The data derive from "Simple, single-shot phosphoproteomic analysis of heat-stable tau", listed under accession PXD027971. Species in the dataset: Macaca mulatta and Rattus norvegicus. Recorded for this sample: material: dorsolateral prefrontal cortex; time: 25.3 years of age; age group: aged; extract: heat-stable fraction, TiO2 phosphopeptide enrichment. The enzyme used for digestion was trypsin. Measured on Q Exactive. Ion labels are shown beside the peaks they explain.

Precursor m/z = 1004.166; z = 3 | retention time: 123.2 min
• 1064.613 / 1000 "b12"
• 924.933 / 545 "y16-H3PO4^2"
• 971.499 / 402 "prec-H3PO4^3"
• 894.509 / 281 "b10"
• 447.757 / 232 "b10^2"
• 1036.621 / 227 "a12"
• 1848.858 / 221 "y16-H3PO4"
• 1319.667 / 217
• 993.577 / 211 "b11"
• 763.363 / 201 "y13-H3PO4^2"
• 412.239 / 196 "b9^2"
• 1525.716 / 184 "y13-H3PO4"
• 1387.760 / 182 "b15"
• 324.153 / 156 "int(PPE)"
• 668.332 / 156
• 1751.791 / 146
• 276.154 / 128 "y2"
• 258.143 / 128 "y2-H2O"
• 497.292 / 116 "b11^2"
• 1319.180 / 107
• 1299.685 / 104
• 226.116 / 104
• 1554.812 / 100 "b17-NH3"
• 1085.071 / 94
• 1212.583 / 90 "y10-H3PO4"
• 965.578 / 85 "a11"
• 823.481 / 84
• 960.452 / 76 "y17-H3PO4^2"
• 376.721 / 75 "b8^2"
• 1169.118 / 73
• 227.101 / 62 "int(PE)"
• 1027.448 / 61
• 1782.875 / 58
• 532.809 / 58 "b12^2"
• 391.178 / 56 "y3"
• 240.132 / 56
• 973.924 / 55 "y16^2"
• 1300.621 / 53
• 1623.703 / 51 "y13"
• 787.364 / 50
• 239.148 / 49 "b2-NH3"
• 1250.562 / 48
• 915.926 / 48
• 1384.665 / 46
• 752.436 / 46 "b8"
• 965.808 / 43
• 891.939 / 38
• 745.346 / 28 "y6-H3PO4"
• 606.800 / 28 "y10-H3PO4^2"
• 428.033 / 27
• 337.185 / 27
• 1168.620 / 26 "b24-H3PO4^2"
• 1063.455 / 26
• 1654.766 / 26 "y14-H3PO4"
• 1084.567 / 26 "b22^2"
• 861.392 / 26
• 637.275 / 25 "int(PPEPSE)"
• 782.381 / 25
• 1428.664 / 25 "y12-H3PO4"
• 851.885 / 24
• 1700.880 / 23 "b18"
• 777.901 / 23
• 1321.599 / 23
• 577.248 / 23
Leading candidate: VRPGSALAAAVAPPEPSEPVRDVS(ph)WDEK - 0.99
Theoretical neutral mass: 3009.4597 Da
Share of listed intensity explained: 75%
Cleavages seen: 10 of 27
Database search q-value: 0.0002
Protein's organism: Macaca mulatta
Precursor neutral mass: 3009.476 Da